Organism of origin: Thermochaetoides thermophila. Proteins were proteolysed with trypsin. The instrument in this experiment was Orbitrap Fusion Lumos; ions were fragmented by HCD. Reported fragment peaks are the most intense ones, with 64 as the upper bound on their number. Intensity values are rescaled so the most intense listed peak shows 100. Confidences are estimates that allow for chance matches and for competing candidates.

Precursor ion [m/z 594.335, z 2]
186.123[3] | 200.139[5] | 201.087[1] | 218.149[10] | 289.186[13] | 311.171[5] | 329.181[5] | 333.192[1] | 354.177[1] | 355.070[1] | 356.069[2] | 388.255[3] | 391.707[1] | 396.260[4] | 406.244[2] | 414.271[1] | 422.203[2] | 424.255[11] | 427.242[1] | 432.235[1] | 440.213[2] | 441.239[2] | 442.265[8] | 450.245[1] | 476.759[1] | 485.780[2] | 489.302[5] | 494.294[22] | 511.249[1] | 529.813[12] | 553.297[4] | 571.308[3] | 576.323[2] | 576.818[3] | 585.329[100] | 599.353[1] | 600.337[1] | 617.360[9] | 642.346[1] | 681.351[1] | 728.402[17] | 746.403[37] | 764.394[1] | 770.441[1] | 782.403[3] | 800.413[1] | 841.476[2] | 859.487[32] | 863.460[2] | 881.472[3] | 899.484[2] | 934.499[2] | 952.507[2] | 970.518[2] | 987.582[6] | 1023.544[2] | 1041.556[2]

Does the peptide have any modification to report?
The answer is no.

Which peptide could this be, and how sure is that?
1. EAKIEQTVAAK (very high)

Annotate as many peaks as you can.
200.139 = y2-H2O, 201.087 = b2, 218.149 = y2, 289.186 = y3, 311.171 = b3-H2O, 329.181 = b3, 388.255 = y4, 391.707 = b7-H2O^2, 414.271 = a4, 424.255 = b4-H2O, 441.239 = b8-H2O^2, 442.265 = b4, 450.245 = b8^2, 476.759 = b9-H2O^2, 485.780 = y9-NH3^2, 489.302 = y5, 494.294 = y9^2, 529.813 = y10^2, 553.297 = b5-H2O, 571.308 = b5, 585.329 = p-H2O^2, 599.353 = y6-H2O, 600.337 = y6-NH3, 617.360 = y6, 681.351 = b6-H2O, 746.403 = y7, 782.403 = b7-H2O, 800.413 = b7, 841.476 = y8-H2O, 859.487 = y8, 881.472 = b8-H2O, 899.484 = b8, 952.507 = b9-H2O, 970.518 = b9, 987.582 = y9, 1023.544 = b10-H2O, 1041.556 = b10

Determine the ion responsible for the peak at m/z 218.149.
The ion y2 gives the peak at m/z 218.149; it corresponds to the last 2 residues (AK), charge 1+.

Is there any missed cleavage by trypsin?
Yes, 1: after K3.

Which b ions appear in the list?
b2, b3, b4, b5, b7, b8, b9 and b10.

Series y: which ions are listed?
y2, y3, y4, y5, y6, y7, y8, y9 and y10.